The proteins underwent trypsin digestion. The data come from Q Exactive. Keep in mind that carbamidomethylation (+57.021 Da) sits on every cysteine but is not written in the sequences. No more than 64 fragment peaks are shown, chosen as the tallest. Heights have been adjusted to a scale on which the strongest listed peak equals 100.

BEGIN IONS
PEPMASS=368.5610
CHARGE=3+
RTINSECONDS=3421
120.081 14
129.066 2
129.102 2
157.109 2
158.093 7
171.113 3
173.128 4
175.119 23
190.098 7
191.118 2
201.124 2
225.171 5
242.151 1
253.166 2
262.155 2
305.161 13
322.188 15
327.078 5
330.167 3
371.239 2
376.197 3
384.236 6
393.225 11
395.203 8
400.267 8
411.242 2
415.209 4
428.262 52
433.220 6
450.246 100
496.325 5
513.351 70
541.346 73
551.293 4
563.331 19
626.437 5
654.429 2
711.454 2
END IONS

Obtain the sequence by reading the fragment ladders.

The precursor at m/z 368.5610 with charge 3+ has a neutral mass of 1102.661 Da.

From the C-terminus, the y series, with water plus one proton (19.018) as its origin:
y1 175.119: +156.101 = R
y2 322.188: +147.069 = F
y3 393.225: +71.037 = A
y4 450.246: +57.021 = G
y5 563.331: +113.085 = L/I
End of the y ladder to MH+: 540.34 = unidentified residues

Stepping through the b ions from the N-terminus, beginning from a proton (1.007):
b? 371.239: +370.232 = unidentified residues
b? 428.262: +57.023 = G
b? 541.346: +113.084 = L/I
b? 654.429: +113.083 = L/I
b? 711.454: +57.025 = G
Beyond the last b ion, up to the whole peptide (MH+, less water): 374.20 = unidentified residues

Putting the steps together: [370.232]GLLGAFR. This is not a full sequence. Read L as L or I.

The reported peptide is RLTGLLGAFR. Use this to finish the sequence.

RLT accounts for the 370.232 gap (calc. 370.233).
Its calculated mass is 1102.661 Da, and the precursor gives 1102.661.

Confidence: very strong, 99%
Assigned peaks: imm F 120.08, int. GA 129.07, y1-H2O 157.11, y1-NH3 158.09, int. GL 171.11, y1 175.12, int. LGA 242.15, b2-NH3 253.17, y2-NH3 305.16, y2 322.19, b3 371.24, y3-NH3 376.20, y3 393.23, a4 400.27, b4 428.26, y4-NH3 433.22, y4 450.25, a5 513.35, b5 541.35, y5 563.33, a6 626.44, b6 654.43, b7 711.45